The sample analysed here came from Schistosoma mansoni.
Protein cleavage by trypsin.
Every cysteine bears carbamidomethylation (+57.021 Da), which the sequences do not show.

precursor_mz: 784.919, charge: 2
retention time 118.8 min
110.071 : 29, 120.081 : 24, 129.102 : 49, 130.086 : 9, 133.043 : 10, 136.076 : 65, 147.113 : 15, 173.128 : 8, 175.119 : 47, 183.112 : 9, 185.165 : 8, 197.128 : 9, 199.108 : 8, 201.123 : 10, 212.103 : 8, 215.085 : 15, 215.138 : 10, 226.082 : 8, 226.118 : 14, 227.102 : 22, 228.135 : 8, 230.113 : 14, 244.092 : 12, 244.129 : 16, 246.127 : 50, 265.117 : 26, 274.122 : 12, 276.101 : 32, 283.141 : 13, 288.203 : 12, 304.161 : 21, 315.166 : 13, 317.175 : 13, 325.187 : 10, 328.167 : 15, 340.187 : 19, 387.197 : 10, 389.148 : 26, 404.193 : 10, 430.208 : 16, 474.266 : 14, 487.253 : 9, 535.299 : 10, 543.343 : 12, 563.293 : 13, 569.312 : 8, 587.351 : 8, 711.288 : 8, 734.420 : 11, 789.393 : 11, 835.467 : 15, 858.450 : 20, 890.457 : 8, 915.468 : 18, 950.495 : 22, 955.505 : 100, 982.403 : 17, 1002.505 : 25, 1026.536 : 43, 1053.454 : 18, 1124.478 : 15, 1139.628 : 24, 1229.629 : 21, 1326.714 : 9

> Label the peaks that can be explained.
175.12: y1 +R, 387.20: y3 +PD, 858.45: y8, 955.51: y9 +P, 1026.54: y10 +A, 1139.63: y11 +L, 244.13: b2 +DK, 430.21: b3 +W, 226.12: b2-H2O, 227.10: b2-NH3, 212.10: int(PGG), 228.14: int(GGI), 283.14: int(APGG), 325.19: int(PGGI), 569.31: int(PGGIIM)

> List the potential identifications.
DKWLAPGGIIMPDR (confident, 98%)